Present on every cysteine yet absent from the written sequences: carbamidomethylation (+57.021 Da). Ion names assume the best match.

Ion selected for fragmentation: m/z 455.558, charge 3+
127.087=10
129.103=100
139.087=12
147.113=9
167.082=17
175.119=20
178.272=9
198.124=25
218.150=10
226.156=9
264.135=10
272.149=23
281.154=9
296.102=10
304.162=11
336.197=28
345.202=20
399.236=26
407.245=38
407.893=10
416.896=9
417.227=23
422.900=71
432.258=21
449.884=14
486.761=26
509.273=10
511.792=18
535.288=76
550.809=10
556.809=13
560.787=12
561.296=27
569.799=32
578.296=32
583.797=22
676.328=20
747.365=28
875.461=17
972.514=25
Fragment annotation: {"y9 2+": 535.288, "parent-H3PO4 3+": 422.900, "y10-H3PO4 2+": 569.799, "y6": 747.365, "y4": 561.296, "y8 2+": 486.761, "y8": 972.514, "b2-H3PO4": 198.124, "y4-H2O 2+": 272.149, "y3": 432.258, "y1": 175.119, "y5": 676.328, "y7": 875.461, "parent-NH3 3+": 449.884, "y2": 304.162, "int PPKAD": 509.273, "b2": 296.102, "y4 2+": 281.154, "int PK": 226.156}
Candidate: KS[Phospho]PPKADEKER
Probability correct: 99%
Could also be: -
Molecular formula: C54H94N17O22P
Monoisotopic mass: 1363.6497 Da
Measured neutral mass: 1363.652 Da
Order taken from the database: K1-S2

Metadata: The study covers Saccharomyces cerevisiae and Homo sapiens. Conditions of this sample: extract: phosphopeptides (Fe(III)-IMAC enrichment). Which instrument? Orbitrap Fusion Lumos.